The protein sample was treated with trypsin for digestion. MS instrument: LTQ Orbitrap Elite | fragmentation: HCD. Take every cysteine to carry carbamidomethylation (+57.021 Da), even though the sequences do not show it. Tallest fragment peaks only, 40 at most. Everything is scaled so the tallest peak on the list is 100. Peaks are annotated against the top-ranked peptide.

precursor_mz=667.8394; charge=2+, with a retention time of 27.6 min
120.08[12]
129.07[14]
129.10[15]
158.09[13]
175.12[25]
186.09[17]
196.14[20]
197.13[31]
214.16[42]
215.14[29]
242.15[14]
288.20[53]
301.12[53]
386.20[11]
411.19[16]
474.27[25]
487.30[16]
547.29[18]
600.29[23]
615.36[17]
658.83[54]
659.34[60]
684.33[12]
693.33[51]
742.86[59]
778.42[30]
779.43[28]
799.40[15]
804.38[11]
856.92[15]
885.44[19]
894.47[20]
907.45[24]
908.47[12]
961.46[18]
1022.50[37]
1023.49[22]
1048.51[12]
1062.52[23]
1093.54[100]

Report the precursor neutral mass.
The neutral mass is 1333.664 Da, from (m/z − 1.00728) × 2.

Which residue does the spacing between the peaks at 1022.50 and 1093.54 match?
The interval measures 71.04 and matches alanine (A), residue mass 71.04.

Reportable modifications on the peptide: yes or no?
No modification to report.

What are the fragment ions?
* 175.12 = y1
* 288.20 = y2
* 487.30 = y4
* 615.36 = y5
* 778.42 = y6
* 907.45 = y7
* 1022.50 = y8
* 1093.54 = y9
* 242.15 = b2
* 158.09 = y1-NH3
* 411.19 = b4-NH3
* 214.16 = a2
* 658.83 = precursor-H2O²⁺
* 659.34 = precursor-H2O²⁺+i

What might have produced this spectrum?
QIADEYQQALR
Confidence: 0.99

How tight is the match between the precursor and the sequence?
We calculate m/z 667.8386, so the error is +1.2 ppm.